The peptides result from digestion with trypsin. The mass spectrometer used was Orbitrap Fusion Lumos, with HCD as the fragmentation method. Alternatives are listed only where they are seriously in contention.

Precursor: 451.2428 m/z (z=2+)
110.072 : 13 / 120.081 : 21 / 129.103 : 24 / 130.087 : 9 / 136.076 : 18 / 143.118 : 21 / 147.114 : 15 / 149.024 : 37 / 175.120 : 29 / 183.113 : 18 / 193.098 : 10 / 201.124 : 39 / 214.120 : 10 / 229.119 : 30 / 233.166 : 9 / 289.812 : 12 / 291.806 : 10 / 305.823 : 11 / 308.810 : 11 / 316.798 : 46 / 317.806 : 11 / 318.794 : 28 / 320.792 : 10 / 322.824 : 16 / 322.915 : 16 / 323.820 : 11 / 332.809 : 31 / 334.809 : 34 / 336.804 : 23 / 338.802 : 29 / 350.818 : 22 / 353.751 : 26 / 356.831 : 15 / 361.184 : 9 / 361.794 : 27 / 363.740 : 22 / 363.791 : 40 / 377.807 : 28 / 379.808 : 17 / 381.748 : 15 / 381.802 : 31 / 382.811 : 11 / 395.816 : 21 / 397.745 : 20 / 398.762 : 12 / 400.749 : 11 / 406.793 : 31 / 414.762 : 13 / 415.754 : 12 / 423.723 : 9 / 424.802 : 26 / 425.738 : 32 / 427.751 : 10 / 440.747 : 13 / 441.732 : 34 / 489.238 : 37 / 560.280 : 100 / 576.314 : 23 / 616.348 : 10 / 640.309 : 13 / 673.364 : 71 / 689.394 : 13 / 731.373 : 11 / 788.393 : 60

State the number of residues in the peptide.
7 amino acid residues.

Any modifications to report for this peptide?
Yes. The peptide carries the following: carbamidomethylation on E6.

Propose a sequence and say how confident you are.
LDIAQE(cam)R [90%]

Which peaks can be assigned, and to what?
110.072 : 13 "?" / 120.081 : 21 "?" / 129.103 : 24 "?" / 130.087 : 9 "?" / 136.076 : 18 "?" / 143.118 : 21 "?" / 147.114 : 15 "?" / 149.024 : 37 "?" / 175.120 : 29 "y1" / 183.113 : 18 "?" / 193.098 : 10 "?" / 201.124 : 39 "a2" / 214.120 : 10 "?" / 229.119 : 30 "b2" / 233.166 : 9 "?" / 289.812 : 12 "?" / 291.806 : 10 "?" / 305.823 : 11 "?" / 308.810 : 11 "?" / 316.798 : 46 "?" / 317.806 : 11 "?" / 318.794 : 28 "?" / 320.792 : 10 "?" / 322.824 : 16 "?" / 322.915 : 16 "?" / 323.820 : 11 "?" / 332.809 : 31 "?" / 334.809 : 34 "?" / 336.804 : 23 "?" / 338.802 : 29 "?" / 350.818 : 22 "?" / 353.751 : 26 "?" / 356.831 : 15 "?" / 361.184 : 9 "y2" / 361.794 : 27 "?" / 363.740 : 22 "?" / 363.791 : 40 "?" / 377.807 : 28 "?" / 379.808 : 17 "?" / 381.748 : 15 "?" / 381.802 : 31 "?" / 382.811 : 11 "?" / 395.816 : 21 "?" / 397.745 : 20 "?" / 398.762 : 12 "?" / 400.749 : 11 "?" / 406.793 : 31 "?" / 414.762 : 13 "?" / 415.754 : 12 "?" / 423.723 : 9 "?" / 424.802 : 26 "?" / 425.738 : 32 "?" / 427.751 : 10 "?" / 440.747 : 13 "?" / 441.732 : 34 "?" / 489.238 : 37 "y3" / 560.280 : 100 "y4" / 576.314 : 23 "?" / 616.348 : 10 "?" / 640.309 : 13 "?" / 673.364 : 71 "y5" / 689.394 : 13 "?" / 731.373 : 11 "?" / 788.393 : 60 "y6"